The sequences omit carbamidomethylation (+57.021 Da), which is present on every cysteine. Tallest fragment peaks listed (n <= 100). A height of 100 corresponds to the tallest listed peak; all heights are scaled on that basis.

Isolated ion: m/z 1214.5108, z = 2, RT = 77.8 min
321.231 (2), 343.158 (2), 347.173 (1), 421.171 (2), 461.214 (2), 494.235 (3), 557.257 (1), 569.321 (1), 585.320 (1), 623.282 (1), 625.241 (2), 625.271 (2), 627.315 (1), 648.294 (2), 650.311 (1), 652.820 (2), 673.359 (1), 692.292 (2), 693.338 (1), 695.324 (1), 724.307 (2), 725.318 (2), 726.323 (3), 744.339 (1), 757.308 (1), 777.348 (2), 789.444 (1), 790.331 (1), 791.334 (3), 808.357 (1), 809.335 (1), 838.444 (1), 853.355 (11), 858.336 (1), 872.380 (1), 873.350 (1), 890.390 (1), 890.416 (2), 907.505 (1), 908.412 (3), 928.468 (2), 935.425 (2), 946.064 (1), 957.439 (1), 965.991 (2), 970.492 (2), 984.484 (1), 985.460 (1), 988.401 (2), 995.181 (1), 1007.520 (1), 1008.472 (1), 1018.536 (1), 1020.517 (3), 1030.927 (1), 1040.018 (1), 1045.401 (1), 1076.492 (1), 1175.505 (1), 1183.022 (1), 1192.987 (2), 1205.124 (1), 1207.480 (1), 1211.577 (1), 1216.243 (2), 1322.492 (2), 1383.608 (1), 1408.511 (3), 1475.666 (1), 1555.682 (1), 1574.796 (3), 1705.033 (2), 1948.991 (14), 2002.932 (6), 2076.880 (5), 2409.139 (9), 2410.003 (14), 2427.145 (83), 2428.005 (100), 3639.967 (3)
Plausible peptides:
#1 TSYNLNDVLSEM(ox)GM(ox)TDMFGDR | 80%
#2 TSYNLNDVLSEM(ox)GMTDM(ox)FGDR | 10%
Measured neutral mass: 2427.007 Da
Peak identities for the leading candidate:
m/z 347.173: y3
m/z 494.235: y4
m/z 625.271: y5
m/z 790.331: b7-H2O
m/z 791.334: b7-NH3
m/z 808.357: b7
m/z 890.390: b8-NH3
m/z 988.401: y8
m/z 1020.517: b9
m/z 1045.401: y9
m/z 1383.608: b12
m/z 1408.511: y12
m/z 2076.880: y18
m/z 2428.005: precursor

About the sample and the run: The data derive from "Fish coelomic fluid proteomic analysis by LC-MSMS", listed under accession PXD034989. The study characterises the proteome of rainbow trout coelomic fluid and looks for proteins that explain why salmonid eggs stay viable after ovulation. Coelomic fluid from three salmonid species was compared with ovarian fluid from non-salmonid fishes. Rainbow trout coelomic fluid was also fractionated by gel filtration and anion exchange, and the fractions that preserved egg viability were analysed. The digest was prepared with trypsin. Source instrument: timsTOF Pro.